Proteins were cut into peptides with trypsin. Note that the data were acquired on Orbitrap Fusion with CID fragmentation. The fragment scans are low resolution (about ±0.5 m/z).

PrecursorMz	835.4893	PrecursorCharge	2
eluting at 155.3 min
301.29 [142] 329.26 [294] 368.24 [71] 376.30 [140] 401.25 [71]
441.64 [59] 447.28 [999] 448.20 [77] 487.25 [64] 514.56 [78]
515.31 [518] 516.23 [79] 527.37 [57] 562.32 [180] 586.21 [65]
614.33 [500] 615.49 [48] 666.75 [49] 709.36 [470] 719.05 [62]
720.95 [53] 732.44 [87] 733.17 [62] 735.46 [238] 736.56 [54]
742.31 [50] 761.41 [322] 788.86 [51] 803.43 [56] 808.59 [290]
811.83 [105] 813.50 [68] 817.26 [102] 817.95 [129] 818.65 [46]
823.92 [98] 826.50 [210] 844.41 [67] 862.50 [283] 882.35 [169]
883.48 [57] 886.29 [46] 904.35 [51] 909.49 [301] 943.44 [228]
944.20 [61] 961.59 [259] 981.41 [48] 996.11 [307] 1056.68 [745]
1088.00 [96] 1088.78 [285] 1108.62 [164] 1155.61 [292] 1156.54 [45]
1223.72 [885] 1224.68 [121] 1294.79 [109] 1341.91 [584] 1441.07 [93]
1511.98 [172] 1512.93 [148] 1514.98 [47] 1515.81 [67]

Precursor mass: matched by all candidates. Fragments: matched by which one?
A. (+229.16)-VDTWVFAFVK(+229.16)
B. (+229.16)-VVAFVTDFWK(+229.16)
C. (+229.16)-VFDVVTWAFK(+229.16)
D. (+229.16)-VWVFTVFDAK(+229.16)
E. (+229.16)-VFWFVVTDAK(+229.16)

Option D, (+229.16)-VWVFTVFDAK(+229.16). Series b and y, matched ions: 5 for A, 9 for B, 5 for C, 18 for D and 8 for E.

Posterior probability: 0.99
Labelled peaks:
  301.29 a1
  329.26 b1
  376.30 y1
  447.28 y2
  448.20 y2 M+1
  487.25 a2
  515.31 b2
  516.23 b2 M+1
  562.32 y3
  614.33 b3
  615.49 b3 M+1
  709.36 y4
  761.41 b4
  808.59 y5
  826.50 parent-H2O++
  844.41 b5-H2O
  862.50 b5
  909.49 y6
  961.59 b6
  1056.68 y7
  1108.62 b7
  1155.61 y8
  1156.54 y8 M+1
  1223.72 b8
  1224.68 b8 M+1
  1294.79 b9
  1341.91 y9